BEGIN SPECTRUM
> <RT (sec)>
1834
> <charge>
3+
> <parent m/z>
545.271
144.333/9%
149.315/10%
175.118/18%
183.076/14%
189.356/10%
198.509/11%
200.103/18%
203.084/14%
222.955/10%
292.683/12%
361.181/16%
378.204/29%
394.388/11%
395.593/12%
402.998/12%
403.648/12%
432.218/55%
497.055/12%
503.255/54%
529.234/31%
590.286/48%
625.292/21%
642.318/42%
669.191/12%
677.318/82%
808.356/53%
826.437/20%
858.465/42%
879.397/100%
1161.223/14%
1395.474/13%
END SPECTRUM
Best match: AQGSGQIIAMSSAAGER
Reliability: firm, 99%
Not ruled out: -
Formula: C65H112N22O25S; Monoisotopic mass: 1632.7890 Da; Bonds covered: 11 of 16; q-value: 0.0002; Source protein: Decaprenylphosphoryl-2-keto-beta-D-erythro-pentose reductase (dprE2, A0R610); Taxon: Mycolicibacterium smegmatis; Residues whose order the peaks leave open: A1-Q2, G3-Q6, G15-E16
Annotation:
y1	175.12
b2-NH3	183.08
b2	200.10
int(AM)	203.08
y3	361.18
y4	432.22
y5	503.26
b6	529.23
y6	590.29
b7-NH3	625.29
b7	642.32
y7	677.32
y8	808.36
b9	826.44
y9	879.40

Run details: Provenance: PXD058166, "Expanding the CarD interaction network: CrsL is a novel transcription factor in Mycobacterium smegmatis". In terms of species, the sample is from Mycolicibacterium smegmatis. Sample conditions: material: cells; genotype: CarD-FLAG; treatment: anhydrotetracycline induction; dose: 1 ng/mL anhydrotetracycline; time: exponential phase (6 h); medium: Middlebrook 7H9 with 0.2% glycerol and 0.05% Tween 80; extract: anti-FLAG immunoprecipitation eluate. Peptides were generated by digestion with trypsin. Note that the data were acquired on Orbitrap Fusion Lumos with HCD fragmentation.